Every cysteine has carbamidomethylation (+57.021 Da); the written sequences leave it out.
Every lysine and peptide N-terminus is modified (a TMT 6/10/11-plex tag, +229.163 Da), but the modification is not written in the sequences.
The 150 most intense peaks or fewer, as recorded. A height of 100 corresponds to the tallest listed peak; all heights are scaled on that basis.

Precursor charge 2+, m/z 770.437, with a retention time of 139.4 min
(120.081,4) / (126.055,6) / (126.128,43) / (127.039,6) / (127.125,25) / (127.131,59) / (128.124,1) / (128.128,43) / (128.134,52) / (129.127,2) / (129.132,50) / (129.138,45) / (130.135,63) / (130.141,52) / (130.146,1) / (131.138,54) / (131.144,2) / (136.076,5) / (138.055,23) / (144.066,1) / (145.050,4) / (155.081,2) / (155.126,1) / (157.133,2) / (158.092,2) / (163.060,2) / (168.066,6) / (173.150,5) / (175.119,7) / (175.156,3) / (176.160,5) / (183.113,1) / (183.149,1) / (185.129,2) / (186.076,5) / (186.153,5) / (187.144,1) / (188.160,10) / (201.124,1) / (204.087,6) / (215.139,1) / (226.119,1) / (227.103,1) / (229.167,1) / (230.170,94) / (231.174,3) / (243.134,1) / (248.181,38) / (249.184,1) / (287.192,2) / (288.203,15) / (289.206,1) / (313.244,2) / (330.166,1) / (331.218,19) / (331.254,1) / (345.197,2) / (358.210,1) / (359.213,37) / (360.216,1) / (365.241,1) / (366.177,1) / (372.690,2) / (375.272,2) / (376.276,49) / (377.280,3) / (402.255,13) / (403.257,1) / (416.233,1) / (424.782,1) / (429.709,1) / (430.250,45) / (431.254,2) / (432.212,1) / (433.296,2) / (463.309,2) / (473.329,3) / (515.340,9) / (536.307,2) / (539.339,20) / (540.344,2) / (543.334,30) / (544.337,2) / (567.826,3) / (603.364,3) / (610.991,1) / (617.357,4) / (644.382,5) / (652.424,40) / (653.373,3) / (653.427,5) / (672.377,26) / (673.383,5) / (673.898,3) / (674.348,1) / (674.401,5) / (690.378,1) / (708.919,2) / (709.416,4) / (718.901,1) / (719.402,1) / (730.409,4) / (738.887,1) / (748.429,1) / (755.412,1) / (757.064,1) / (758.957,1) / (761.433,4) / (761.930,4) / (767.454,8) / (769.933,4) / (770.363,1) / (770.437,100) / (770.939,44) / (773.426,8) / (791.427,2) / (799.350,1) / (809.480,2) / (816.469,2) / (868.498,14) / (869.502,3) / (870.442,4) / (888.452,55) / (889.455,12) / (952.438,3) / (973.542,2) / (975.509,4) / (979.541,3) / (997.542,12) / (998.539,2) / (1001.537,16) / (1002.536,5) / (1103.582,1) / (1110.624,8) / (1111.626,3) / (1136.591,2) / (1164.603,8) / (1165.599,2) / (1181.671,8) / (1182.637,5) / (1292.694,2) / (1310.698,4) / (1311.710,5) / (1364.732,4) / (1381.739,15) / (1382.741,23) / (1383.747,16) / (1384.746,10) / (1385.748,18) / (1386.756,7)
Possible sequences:
- EALETDLYK | 99%
Modifications: only the fixed ones
Explained intensity: 77%
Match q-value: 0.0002
From protein: DNA repair protein XRCC4 (XRCC4, Q13426)
Species: Homo sapiens
Precursor neutral mass: 1538.859 Da
Interpreted peaks:
mz,ion
770.44,precursor^2+
230.17,tag ion
130.14,reporter ion
127.13,reporter ion
888.45,b6
131.14,reporter ion
130.14,reporter ion
128.13,reporter ion
129.13,reporter ion
376.28,y1
129.14,reporter ion
430.25,b2
770.94,precursor^2+ M+1
126.13,reporter ion
128.13,reporter ion
652.42,y3
359.21,b1
543.33,b3
672.38,b4
127.13,reporter ion
539.34,y2
331.22,a1
1001.54,b7
868.50,y5
402.26,a2
997.54,y6
889.46,b6 M+1
515.34,a3
1164.60,b8
1181.67,y8
1110.62,y7
773.43,b5
767.45,y4
1002.54,b7 M+1
653.43,y3 M+1
136.08,imm Y
644.38,a4
673.38,b4 M+1
870.44,b6-18
761.43,precursor-18^2+
761.93,precursor-18^2+ M+1
231.17,tag ion M+1
1111.63,y7 M+1
377.28,y1 M+1
869.50,y5 M+1
544.34,b3 M+1
1165.60,b8 M+1
998.54,y6 M+1
973.54,a7
129.13,reporter ion
431.25,b2 M+1
185.13,int AL
131.14,reporter ion
540.34,y2 M+1
157.13,int AL-28
755.41,b5-18
403.26,a2 M+1
215.14,int LE-28
243.13,int LE
130.15,reporter ion
128.12,reporter ion
330.17,int TDL
360.22,b1 M+1

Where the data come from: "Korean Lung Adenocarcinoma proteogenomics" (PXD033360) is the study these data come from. The sample originates from Homo sapiens. Recorded for this sample: material: lung tissue; clinical group: never-smoker lung adenocarcinoma without EGFR or ALK alteration; extract: tryptic peptides, high-pH reversed-phase fraction, global proteome; fraction: 1. Digestion: trypsin. Acquisition: HCD on Q Exactive.